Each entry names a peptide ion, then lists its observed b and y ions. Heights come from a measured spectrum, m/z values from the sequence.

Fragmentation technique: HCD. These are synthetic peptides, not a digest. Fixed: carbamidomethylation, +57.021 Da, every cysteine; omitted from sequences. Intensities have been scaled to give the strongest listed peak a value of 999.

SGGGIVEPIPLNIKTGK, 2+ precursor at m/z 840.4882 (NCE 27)
(147.113,10) (y1);
(204.134,30) (y2);
(259.104,190) (b4);
(305.182,70) (y3);
(372.188,380) (b5);
(433.277,90) (y4);
(435.774,10) (y8 2+);
(471.256,240) (b6);
(540.842,60) (y10 2+);
(546.361,40) (y5);
(600.299,290) (b7);
(605.364,30) (y11 2+);
(654.898,90) (y12 2+);
(660.404,40) (y6);
(697.352,30) (b8);
(711.440,20) (y13 2+);
(739.951,20) (y14 2+);
(768.461,40) (y15 2+);
(796.972,10) (y16 2+);
(810.436,150) (b9);
(870.541,500) (y8);
(983.625,30) (y9);
(1020.572,10) (b11);
(1080.678,999) (y10);
(1209.720,370) (y11);
(1247.699,30) (b13);
(1308.789,300) (y12)

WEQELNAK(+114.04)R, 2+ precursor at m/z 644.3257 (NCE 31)
(175.119,430) (y1);
(316.129,410) (b2);
(417.257,120) (y2);
(444.188,120) (b3);
(488.294,220) (y3);
(602.337,649) (y4);
(686.314,90) (b5);
(715.421,649) (y5);
(844.464,749) (y6);
(972.522,999) (y7);
(1101.565,360) (y8)

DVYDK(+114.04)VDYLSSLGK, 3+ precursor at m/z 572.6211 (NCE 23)
(147.113,10) (y1);
(204.134,30) (y2);
(215.103,240) (b2);
(302.687,20) (y6 2+);
(317.218,10) (y3);
(378.166,20) (b3);
(384.219,40) (y7 2+);
(404.250,40) (y4);
(417.703,20) (b6 2+);
(441.732,20) (y8 2+);
(475.217,20) (b7 2+);
(491.282,290) (y5);
(493.193,10) (b4);
(556.748,20) (b8 2+);
(604.366,150) (y6);
(612.335,80) (y10 2+);
(613.290,10) (b9 2+);
(669.849,110) (y11 2+);
(735.331,100) (b5);
(751.380,999) (y12 2+);
(767.430,110) (y7);
(834.399,30) (b6);
(882.457,150) (y8);
(949.426,50) (b7);
(981.525,30) (y9);
(1112.490,60) (b8)

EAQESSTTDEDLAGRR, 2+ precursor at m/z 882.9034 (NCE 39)
(175.119,999) (y1);
(201.087,110) (b2);
(329.146,340) (b3);
(331.220,40) (y2);
(388.242,60) (y3);
(458.188,80) (b4);
(459.279,70) (y4);
(466.233,30) (y8 2+);
(516.757,40) (y9 2+);
(567.281,80) (y10 2+);
(572.363,529) (y5);
(610.797,50) (y11 2+);
(654.313,230) (y12 2+);
(687.390,110) (y6);
(718.834,70) (y13 2+);
(733.300,30) (b7);
(782.864,60) (y14 2+);
(816.432,260) (y7);
(818.382,120) (y15 2+);
(931.459,50) (y8);
(1032.507,30) (y9);
(1133.555,90) (y10);
(1307.619,60) (y12);
(1590.688,50) (b15)

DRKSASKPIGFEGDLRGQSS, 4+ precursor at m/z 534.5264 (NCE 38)
(106.050,490) (y1);
(193.082,280) (y2);
(244.135,20) (b4 2+);
(272.135,40) (b2);
(279.653,20) (b5 2+);
(387.217,999) (b7 2+);
(396.556,10) (b11 3+);
(400.230,80) (b3);
(435.743,240) (b8 2+);
(439.570,30) (b12 3+);
(487.262,40) (b4);
(492.285,270) (b9 2+);
(496.920,20) (b14 3+);
(520.796,230) (b10 2+);
(534.263,150) (y5);
(558.299,90) (b5);
(586.648,50) (b16 3+);
(594.330,290) (b11 2+);
(605.655,50) (b17 3+);
(645.331,170) (b6);
(647.347,310) (y6);
(648.341,300) (b18 3+);
(658.852,70) (b12 2+);
(677.352,20) (b19 3+);
(687.362,60) (b13 2+);
(744.876,150) (b14 2+);
(745.884,30) (y14 2+);
(762.374,90) (y7);
(773.426,569) (b7);
(819.396,280) (y8);
(870.479,20) (b8);
(948.438,50) (y9);
(983.563,20) (b9)

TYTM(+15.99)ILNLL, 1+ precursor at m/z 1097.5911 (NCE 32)
(245.186,52) (y2);
(265.118,208) (b2);
(366.166,364) (b3);
(513.201,999) (b4);
(626.285,666) (b5);
(739.370,270) (b6);
(853.412,114) (b7);
(966.496,281) (b8)

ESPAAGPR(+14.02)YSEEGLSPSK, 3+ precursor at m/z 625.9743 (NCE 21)
(217.082,87) (b2);
(331.198,22) (y3);
(418.230,43) (y4);
(588.335,65) (y6);
(682.346,217) (y12 2+);
(710.857,999) (y13 2+);
(717.378,65) (y7);
(746.376,391) (y14 2+);
(781.894,130) (y15 2+);
(830.420,478) (y16 2+);
(846.420,22) (y8)

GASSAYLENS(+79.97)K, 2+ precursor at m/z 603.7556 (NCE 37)
(129.066,999) (b2);
(147.113,719) (y1);
(216.098,509) (b3);
(314.111,220) (y2);
(428.154,160) (y3);
(557.197,200) (y4);
(670.281,529) (y5);
(833.344,529) (y6);
(904.381,190) (y7)

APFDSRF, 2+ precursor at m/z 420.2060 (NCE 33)
(166.086,100) (y1);
(169.097,130) (b2);
(322.187,20) (y2);
(384.687,450) (y6 2+);
(409.219,899) (y3);
(524.246,699) (y4);
(671.315,999) (y5);
(768.367,150) (y6)

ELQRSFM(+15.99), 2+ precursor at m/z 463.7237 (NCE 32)
(166.053,999) (y1);
(243.134,50) (b2);
(313.122,170) (y2);
(399.202,30) (y6 2+);
(400.154,20) (y3);
(527.294,80) (b4);
(556.255,470) (y4);
(614.326,80) (b5);
(684.313,769) (y5);
(761.394,100) (b6);
(797.397,60) (y6)

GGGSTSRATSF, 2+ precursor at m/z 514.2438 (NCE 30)
(115.050,150) (b2);
(166.086,999) (y1);
(172.072,190) (b3);
(253.118,889) (y2);
(259.104,140) (b4);
(354.166,60) (y3);
(385.196,30) (y7 2+);
(388.188,50) (b9 2+);
(457.222,40) (y9 2+);
(581.304,110) (y5);
(603.284,120) (b7);
(668.336,500) (y6);
(674.322,130) (b8);
(769.384,689) (y7);
(775.369,569) (b9);
(856.416,180) (y8);
(862.401,370) (b10);
(913.437,160) (y9)

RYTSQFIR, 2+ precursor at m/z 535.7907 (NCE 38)
(175.119,999) (y1);
(320.172,60) (b2);
(421.219,70) (b3);
(508.251,160) (b4);
(563.330,50) (y4);
(636.310,709) (b5);
(650.362,210) (y5);
(751.410,450) (y6);
(783.378,589) (b6);
(896.462,160) (b7);
(914.473,569) (y7)

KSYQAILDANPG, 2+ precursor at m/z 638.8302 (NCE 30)
(173.092,999) (y2);
(287.135,40) (y3);
(507.256,20) (b4);
(578.293,60) (b5);
(691.377,120) (b6);
(804.461,70) (b7);
(919.488,80) (b8);
(990.525,100) (b9);
(1104.568,240) (b10)